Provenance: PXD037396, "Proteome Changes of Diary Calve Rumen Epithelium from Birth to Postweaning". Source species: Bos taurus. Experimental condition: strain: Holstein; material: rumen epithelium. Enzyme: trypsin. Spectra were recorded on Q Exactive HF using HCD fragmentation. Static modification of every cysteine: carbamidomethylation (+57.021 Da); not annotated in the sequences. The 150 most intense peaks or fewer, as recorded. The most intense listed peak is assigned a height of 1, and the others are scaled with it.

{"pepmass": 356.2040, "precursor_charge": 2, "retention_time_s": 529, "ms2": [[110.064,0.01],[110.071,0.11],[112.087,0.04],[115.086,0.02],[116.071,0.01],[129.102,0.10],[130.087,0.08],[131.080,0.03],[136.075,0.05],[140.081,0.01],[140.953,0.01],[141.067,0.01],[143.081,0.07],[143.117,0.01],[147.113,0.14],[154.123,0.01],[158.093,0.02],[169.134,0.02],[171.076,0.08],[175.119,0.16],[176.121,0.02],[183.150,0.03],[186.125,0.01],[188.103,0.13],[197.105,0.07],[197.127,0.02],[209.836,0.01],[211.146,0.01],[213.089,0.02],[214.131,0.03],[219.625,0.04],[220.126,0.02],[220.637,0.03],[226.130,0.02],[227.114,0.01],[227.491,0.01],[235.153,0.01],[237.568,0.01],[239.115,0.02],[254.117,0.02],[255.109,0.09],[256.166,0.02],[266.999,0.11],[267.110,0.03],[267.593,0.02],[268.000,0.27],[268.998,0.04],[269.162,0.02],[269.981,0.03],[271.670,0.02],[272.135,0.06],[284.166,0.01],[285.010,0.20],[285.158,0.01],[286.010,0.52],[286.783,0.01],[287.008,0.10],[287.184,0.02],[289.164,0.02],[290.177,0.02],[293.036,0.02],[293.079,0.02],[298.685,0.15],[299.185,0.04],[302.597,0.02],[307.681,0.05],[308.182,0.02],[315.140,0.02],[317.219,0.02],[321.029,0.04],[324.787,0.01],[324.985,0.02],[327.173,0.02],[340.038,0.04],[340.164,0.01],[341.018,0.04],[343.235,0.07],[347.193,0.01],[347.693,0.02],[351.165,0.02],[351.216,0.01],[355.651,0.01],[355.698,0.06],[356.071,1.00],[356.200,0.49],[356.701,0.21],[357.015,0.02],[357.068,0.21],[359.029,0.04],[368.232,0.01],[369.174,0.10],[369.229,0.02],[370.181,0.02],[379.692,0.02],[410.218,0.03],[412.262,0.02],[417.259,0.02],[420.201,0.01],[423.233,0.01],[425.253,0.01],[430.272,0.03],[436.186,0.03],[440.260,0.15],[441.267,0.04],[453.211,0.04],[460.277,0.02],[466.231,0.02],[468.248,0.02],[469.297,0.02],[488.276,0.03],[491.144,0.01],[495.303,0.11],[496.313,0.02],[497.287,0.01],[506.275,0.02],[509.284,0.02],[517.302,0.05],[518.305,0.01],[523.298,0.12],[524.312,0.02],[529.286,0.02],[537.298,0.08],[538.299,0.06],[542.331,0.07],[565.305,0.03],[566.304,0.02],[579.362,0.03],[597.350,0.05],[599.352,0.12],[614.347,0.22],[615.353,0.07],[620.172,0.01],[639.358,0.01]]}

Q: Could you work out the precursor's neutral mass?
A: A neutral mass of 710.393 Da follows from (m/z − 1.00728) × 2.

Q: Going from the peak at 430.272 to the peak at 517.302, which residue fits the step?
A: The residue mass of serine (S) is 87.032, which matches the gap of 87.030.

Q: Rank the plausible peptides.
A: {"PPSSPVK": "99%"}

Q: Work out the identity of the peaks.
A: 614.347 -> y6; 147.113 -> y1; 369.174 -> b4; 129.102 -> y1-H2O; 130.087 -> y1-NH3; 343.235 -> y3; 615.353 -> y6 iso1; 307.681 -> y6++; 517.302 -> y5; 565.305 -> b6; 430.272 -> y4; 566.304 -> b6 iso1; 412.262 -> y4-H2O; 370.181 -> b4 iso1; 347.693 -> precursor-NH3++; 308.182 -> y6++ iso1; 466.231 -> b5; 351.165 -> b4-H2O; 518.305 -> y5 iso1; 347.193 -> precursor-H2O++